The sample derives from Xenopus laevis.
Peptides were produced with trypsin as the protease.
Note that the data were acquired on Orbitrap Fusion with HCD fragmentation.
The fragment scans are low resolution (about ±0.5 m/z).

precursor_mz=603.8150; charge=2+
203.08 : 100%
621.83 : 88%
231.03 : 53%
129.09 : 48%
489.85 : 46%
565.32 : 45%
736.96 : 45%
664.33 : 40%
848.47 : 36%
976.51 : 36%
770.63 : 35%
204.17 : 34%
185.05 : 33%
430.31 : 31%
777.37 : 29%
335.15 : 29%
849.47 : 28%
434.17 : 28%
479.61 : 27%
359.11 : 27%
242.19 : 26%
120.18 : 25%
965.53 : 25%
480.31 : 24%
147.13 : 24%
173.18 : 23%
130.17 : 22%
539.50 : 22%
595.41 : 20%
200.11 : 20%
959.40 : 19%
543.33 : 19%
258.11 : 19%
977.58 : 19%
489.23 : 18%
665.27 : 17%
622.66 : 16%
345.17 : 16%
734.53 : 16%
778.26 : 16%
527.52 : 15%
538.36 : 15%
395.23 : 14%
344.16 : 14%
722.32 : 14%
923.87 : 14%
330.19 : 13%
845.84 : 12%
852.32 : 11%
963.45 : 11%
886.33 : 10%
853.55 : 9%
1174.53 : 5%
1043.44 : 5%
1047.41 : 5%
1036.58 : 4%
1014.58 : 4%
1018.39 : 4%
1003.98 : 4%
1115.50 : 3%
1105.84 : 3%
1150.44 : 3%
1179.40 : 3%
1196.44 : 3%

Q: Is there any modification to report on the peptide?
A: No.

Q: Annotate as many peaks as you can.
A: 147.13: y1, 335.15: y3, 434.17: y4, 565.32: y5, 664.33: y6, 777.37: y7, 848.47: y8, 976.51: y9, 489.23: y9^2, 231.03: b2, 359.11: b3, 430.31: b4, 543.33: b5, 129.09: y1-H2O, 1043.44: b10-NH3, 203.08: a2, 665.27: y6 isotope, 778.26: y7 isotope, 977.58: y9 isotope

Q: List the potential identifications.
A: TEQALVMVMGK - 0.99

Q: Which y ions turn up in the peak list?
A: y1, y3, y4, y5, y6, y7, y8 and y9.